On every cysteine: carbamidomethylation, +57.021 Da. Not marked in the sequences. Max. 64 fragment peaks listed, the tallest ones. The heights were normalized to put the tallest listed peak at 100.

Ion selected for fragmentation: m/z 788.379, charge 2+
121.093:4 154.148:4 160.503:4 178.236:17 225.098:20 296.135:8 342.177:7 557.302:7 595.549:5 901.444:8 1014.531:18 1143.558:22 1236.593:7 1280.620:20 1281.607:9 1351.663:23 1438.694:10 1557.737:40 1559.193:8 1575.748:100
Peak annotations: y5+ at 557.302, y8+ at 901.444, y9+ at 1014.531, y10+ at 1143.558, y11+ at 1280.620, y12+ at 1351.663, y13+ at 1438.694, b2+ at 225.098, b3+ at 296.135, y3-NH3+ at 342.177, precursor+ at 1575.748
Candidate: HSAHELTENPTPSR (confidence 99%)
Modified residues: none
Calculated monoisotopic mass: 1574.7437 Da
Intensity explained: 71%
Bonds covered: 7 of 13
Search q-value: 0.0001
Protein's organism: Trichoplusia ni

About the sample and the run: The study covers Spodoptera frugiperda and Trichoplusia ni. Experimental condition: strain: High Five; material: cells; extract: tryptic peptides, high pH reversed-phase prefractionated; method: MaxQuant Andromeda peak list, HCD FTMS. The protein sample was treated with trypsin for digestion. The software merged each recognised isotope cluster into one peak at charge 1.